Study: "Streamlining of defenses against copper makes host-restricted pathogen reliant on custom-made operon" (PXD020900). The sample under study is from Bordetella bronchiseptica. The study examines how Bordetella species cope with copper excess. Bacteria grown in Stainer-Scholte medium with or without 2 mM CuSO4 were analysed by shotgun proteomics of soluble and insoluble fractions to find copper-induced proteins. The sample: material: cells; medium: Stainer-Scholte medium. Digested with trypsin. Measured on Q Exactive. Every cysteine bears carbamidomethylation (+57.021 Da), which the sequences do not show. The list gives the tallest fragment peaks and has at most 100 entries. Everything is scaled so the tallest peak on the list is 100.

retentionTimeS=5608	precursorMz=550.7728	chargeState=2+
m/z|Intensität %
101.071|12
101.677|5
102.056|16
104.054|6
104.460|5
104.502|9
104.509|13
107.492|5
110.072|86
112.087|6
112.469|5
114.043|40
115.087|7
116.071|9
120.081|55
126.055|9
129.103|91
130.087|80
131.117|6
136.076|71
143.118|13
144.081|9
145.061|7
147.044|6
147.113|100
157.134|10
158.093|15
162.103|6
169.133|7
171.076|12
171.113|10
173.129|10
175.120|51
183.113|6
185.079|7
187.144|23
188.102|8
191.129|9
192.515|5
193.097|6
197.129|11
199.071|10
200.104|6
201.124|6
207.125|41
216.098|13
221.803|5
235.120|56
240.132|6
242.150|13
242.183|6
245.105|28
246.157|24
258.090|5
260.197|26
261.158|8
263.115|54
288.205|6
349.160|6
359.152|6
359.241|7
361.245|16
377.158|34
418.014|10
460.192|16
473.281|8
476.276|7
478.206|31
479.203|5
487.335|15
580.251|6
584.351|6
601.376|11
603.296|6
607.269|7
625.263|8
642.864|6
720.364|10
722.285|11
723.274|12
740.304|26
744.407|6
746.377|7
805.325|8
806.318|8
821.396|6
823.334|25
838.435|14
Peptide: [Formyl]-PHNTFDTLK
Assignment confidence: 0.90
Could also be: none
PTMs: formylation on the N-terminus
Molecular formula: C49H73N13O16
Error: +1.1 ppm
Matched intensity: 53%
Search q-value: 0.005
Protein: Aconitate hydratase (acnA_2, A0ABR4RDX1)
Species: Bordetella bronchiseptica
Neutral mass: 1099.531 Da
Order not shown by the fragments: none
Marked peaks:
y1: 147.11
y1-H2O: 129.10
imm(H): 110.07
y1-NH3: 130.09
a2: 235.12
imm(F): 120.08
b2: 263.12
b3: 377.16
b4: 478.21
b2-H2O: 245.11
y2: 260.20
b6: 740.30
b7-H2O: 823.33
y3: 361.25
b4-H2O: 460.19
y7: 838.44
NT internal: 216.10
b6-NH3: 723.27
b6-H2O: 722.29
b1: 126.06
NT-CO internal: 188.10
y4: 476.28
b5-H2O: 607.27
a3: 349.16